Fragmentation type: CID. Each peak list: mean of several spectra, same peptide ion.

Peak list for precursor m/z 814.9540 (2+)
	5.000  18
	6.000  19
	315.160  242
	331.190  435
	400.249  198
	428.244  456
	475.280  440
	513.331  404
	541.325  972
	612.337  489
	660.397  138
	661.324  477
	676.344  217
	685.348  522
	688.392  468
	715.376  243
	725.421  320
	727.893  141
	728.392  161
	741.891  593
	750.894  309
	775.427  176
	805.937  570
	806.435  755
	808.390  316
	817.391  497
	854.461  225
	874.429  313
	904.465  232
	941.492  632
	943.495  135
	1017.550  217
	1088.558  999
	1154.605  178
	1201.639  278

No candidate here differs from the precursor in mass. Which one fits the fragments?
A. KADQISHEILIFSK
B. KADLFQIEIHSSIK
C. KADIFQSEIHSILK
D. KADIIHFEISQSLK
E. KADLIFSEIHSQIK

E, peptide KADLIFSEIHSQIK.

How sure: 0.99
Peak annotations: 315.160 b3+, 400.249 a4+, 428.244 b4+, 475.280 y4+, 513.331 a5+, 541.325 b5+, 612.337 y5+, 660.397 a6+, 676.344 b12-H2O++, 685.348 b12++, 688.392 b6+, 715.376 y12++, 725.421 y6+, 741.891 b13++, 750.894 y13++, 775.427 b7+, 805.937 prec-H2O++, 806.435 prec-NH3++, 854.461 y7+, 904.465 b8+, 941.492 y8+, 1017.550 b9+, 1088.558 y9+, 1154.605 b10+, 1201.639 y10+